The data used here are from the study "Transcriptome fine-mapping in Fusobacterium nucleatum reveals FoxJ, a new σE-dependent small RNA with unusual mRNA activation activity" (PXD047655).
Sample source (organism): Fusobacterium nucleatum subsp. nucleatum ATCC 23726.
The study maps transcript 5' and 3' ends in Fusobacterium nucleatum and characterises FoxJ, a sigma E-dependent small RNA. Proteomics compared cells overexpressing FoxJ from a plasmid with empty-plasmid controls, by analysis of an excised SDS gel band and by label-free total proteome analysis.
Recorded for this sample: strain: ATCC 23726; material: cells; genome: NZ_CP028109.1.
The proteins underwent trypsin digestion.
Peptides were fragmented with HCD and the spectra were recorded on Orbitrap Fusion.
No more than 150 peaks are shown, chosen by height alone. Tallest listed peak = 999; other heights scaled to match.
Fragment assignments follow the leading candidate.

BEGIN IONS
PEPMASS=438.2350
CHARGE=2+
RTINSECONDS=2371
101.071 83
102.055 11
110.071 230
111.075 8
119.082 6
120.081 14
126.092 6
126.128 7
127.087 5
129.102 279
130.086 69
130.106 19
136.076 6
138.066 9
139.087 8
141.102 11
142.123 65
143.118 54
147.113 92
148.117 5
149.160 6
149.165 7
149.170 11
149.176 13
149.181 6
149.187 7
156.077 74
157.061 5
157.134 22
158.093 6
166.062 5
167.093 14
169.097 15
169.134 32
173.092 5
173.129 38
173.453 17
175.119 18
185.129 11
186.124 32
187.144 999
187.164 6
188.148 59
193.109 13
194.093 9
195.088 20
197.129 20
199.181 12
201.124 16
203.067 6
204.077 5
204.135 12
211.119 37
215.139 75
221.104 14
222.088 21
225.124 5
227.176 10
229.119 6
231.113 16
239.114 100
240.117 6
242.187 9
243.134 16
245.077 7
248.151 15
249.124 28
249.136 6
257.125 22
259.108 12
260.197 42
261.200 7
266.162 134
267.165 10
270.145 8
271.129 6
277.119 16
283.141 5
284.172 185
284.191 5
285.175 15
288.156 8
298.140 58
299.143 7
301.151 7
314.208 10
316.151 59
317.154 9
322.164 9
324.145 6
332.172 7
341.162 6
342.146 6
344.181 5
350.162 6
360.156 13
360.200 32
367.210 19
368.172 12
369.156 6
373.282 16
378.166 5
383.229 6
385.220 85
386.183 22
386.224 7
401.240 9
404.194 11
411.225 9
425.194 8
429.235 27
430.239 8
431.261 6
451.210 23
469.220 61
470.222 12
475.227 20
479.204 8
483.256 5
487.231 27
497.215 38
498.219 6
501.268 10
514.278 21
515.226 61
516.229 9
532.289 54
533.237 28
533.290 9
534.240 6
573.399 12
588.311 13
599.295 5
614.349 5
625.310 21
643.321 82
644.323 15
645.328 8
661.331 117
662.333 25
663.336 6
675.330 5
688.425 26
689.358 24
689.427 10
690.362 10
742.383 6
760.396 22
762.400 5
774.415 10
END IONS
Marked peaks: 147.11 [y1+], 284.17 [y2+], 385.22 [y3+], 532.29 [y4+], 661.33 [y5+], 774.42 [y6+], 215.14 [b2+], 344.18 [b3+], 129.10 [y1-H2O+], 130.09 [y1-NH3+], 266.16 [y2-H2O+], 367.21 [y3-H2O+], 514.28 [y4-H2O+], 643.32 [y5-H2O+], 322.16 [y5-H2O++], 197.13 [b2-H2O+], 187.14 [a2+], 429.24 [precursor-H2O++], 211.12 [int TH-CO], 221.10 [int TH-H2O], 225.12 [int IE-H2O], 231.11 [int FT-H2O], 239.11 [int TH], 243.13 [int IE], 249.12 [int FT], 259.11 [int EF-H2O], 277.12 [int EF], 360.16 [int EFT-H2O], 368.17 [int FTH-H2O], 378.17 [int EFT], 386.18 [int FTH], 515.23 [int EFTH], 102.06 [imm E], 110.07 [imm H], 120.08 [imm F], 111.08 [imm H 13C], 130.11 [y1-H2O+ 13C], 148.12 [y1+ 13C], 188.15 [a2+ 13C], 240.12 [int TH 13C], 267.17 [y2-H2O+ 13C], 285.18 [y2+ 13C], 386.22 [y3+ 13C], 516.23 [int EFTH 13C], 533.29 [y4+ 13C], 644.32 [y5-H2O+ 13C], 645.33 [y5-H2O+ 13C2], 662.33 [y5+ 13C], 663.34 [y5+ 13C2]
Call: TIEFTHK
Assignment confidence: secure, 99%
Other candidates: none
Modifications: none | Molecular formula: C40H62N10O12 | Monoisotopic mass: 874.4549 Da | Precursor error: +0.7 ppm | Backbone bonds with an ion: 6 of 6 | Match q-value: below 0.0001 | Neutral mass: 874.455 Da | Order not shown by the fragments: none